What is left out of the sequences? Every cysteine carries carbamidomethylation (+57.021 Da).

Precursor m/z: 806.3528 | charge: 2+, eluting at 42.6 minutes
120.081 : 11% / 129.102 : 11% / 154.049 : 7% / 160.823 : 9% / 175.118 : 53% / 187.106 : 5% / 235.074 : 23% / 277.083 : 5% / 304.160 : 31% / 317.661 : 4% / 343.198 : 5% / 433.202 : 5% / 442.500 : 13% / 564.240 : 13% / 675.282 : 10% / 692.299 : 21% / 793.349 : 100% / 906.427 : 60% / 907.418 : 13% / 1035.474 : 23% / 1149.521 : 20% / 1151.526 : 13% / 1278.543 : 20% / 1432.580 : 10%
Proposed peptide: VSM(ox)ENELTQMEER (confidence 0.99)
Mods: oxidation on M3 | Calculated mass: 1610.6916 Da | Precursor mass error: -0.4 ppm | Explained intensity: 81% | Bonds covered: 11 of 12 | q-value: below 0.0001 | Source protein: Motility protein A (HMPREF9195_01565, A0AA87NL93) | Order not shown by the fragments: V1-S2
Explained peaks: y1 at 175.118; y2 at 304.160; y3 at 433.202; y4 at 564.240; y5 at 692.299; y6 at 793.349; y7 at 906.427; y8 at 1035.474; y9 at 1149.521; y10 at 1278.543; b2 at 187.106; y5-17 at 675.282; int. SM(ox) at 235.074; int. M(ox)E at 277.083; int. LTQ at 343.198

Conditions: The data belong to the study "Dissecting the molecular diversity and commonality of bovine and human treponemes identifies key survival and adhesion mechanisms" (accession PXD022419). Comparative genomics of bovine digital dermatitis treponemes, human treponemes and a bovine gastrointestinal treponeme, supported by shotgun proteomics of the sequenced strains grown in routine culture. Proteomes were used to confirm expression of genes unique to bovine strains, such as the phosphate utilisation cluster and the mannuronic acid sugar pathway. Experimental condition: material: cell pellet. Proteolysis was carried out with trypsin. These spectra were measured on Q Exactive.